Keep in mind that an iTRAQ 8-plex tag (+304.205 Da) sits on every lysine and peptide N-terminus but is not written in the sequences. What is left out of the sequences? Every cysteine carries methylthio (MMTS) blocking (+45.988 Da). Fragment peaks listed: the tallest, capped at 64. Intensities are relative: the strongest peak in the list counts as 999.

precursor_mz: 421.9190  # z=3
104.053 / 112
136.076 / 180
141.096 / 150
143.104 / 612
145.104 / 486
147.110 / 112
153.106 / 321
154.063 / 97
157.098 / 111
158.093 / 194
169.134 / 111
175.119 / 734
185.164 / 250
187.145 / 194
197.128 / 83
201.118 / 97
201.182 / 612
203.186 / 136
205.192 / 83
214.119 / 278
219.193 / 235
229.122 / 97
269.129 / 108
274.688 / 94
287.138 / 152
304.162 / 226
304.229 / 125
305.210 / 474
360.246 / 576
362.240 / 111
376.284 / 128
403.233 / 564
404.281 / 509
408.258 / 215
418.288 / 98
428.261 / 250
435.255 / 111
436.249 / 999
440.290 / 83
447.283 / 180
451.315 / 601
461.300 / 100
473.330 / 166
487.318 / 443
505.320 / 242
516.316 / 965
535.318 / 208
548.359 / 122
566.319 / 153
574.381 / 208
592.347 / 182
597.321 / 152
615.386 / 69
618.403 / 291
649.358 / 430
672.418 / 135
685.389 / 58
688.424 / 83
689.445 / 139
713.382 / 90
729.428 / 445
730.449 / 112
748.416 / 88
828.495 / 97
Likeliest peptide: MVGGVLVER
ID confidence: 99%
PTMs: only the fixed ones
Calculated mass: 1262.7323 Da
Precursor mass error: +2.2 ppm
Intensity explained: 37%
Bonds covered: 8 of 8
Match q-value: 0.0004
Protein match: Prefoldin subunit 2 (PFDN2, Q9UHV9)
Organism: Homo sapiens
Measured neutral mass: 1262.735 Da
Order not shown by the fragments: none
Ion assignments:
104.053 / 112 "imm M"
136.076 / 180 "unassigned"
141.096 / 150 "unassigned"
143.104 / 612 "unassigned"
145.104 / 486 "unassigned"
147.110 / 112 "unassigned"
153.106 / 321 "unassigned"
154.063 / 97 "unassigned"
157.098 / 111 "unassigned"
158.093 / 194 "y1-NH3"
169.134 / 111 "unassigned"
175.119 / 734 "y1"
185.164 / 250 "unassigned"
187.145 / 194 "unassigned"
197.128 / 83 "unassigned"
201.118 / 97 "unassigned"
201.182 / 612 "unassigned"
203.186 / 136 "unassigned"
205.192 / 83 "unassigned"
214.119 / 278 "internal VGG"
219.193 / 235 "unassigned"
229.122 / 97 "unassigned"
269.129 / 108 "unassigned"
274.688 / 94 "unassigned"
287.138 / 152 "y2-NH3"
304.162 / 226 "y2"
304.229 / 125 "unassigned"
305.210 / 474 "unassigned"
360.246 / 576 "unassigned"
362.240 / 111 "unassigned"
376.284 / 128 "unassigned"
403.233 / 564 "y3"
404.281 / 509 "unassigned"
408.258 / 215 "a1"
418.288 / 98 "unassigned"
428.261 / 250 "unassigned"
435.255 / 111 "unassigned"
436.249 / 999 "b1"
440.290 / 83 "unassigned"
447.283 / 180 "unassigned"
451.315 / 601 "unassigned"
461.300 / 100 "unassigned"
473.330 / 166 "unassigned"
487.318 / 443 "unassigned"
505.320 / 242 "unassigned"
516.316 / 965 "y4"
535.318 / 208 "b2"
548.359 / 122 "unassigned"
566.319 / 153 "unassigned"
574.381 / 208 "unassigned"
592.347 / 182 "b3"
597.321 / 152 "unassigned"
615.386 / 69 "y5"
618.403 / 291 "unassigned"
649.358 / 430 "b4"
672.418 / 135 "unassigned"
685.389 / 58 "unassigned"
688.424 / 83 "unassigned"
689.445 / 139 "unassigned"
713.382 / 90 "unassigned"
729.428 / 445 "y7"
730.449 / 112 "unassigned"
748.416 / 88 "unassigned"
828.495 / 97 "y8"

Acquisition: Species: Homo sapiens. Peptides were generated by digestion with trypsin. Measured on TripleTOF 5600.